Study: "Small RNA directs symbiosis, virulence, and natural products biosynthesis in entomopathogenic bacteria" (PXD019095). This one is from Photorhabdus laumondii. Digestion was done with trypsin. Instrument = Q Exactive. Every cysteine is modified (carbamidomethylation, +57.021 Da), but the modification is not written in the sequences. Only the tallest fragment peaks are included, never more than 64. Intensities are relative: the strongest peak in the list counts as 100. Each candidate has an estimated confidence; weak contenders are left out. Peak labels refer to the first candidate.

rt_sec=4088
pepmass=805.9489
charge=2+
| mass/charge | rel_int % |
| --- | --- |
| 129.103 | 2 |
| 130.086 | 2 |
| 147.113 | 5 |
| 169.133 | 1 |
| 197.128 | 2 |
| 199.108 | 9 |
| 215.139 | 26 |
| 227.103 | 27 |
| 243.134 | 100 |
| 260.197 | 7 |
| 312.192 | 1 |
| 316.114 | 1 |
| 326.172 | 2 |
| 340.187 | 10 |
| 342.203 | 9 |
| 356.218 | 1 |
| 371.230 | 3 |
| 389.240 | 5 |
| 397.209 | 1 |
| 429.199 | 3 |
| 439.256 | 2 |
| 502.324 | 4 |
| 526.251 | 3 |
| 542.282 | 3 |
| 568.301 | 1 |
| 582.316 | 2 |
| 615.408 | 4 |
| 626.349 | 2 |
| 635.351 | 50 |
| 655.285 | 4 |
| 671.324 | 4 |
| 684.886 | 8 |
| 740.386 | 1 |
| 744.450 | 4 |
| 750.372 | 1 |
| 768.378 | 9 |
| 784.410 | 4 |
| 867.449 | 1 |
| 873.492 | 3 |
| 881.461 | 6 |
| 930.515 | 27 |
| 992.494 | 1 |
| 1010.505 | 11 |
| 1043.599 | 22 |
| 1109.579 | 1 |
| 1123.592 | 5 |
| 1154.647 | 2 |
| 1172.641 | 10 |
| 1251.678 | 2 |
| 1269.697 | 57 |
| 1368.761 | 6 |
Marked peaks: 129.103 y1-H2O, 130.086 y1-NH3, 147.113 y1, 169.133 internal VP-CO, 197.128 internal VP, 199.108 internal PE-CO, 215.139 a2, 227.103 internal PE, 243.134 b2, 260.197 y2, 316.114 internal GEE, 326.172 internal EVP, 340.187 internal PEI, 342.203 b3, 356.218 internal ELI, 371.230 y3-H2O, 389.240 y3, 397.209 internal PEIG, 429.199 internal EIGE, 439.256 b4, 502.324 y4, 526.251 internal PEIGE, 568.301 b5, 615.408 y5, 626.349 y11-H2O(2+), 635.351 y11(2+), 655.285 internal PEIGEE, 684.886 y12(2+), 744.450 y6, 867.449 b8, 873.492 y7, 930.515 y8, 1043.599 y9, 1109.579 b10, 1172.641 y10, 1251.678 y11-H2O, 1269.697 y11, 1368.761 y12
First choice: IEVPEIGEELIEIK
Assignment confidence: almost certain, 99%
Lower-ranked matches: -
Elemental formula: C73H123N15O25; Precursor error: +1.1 ppm; Cleavages seen: 12 of 13; From protein: Transcription termination/antitermination protein NusA (nusA, A0A6L9JKR9); Protein's organism: Photorhabdus laumondii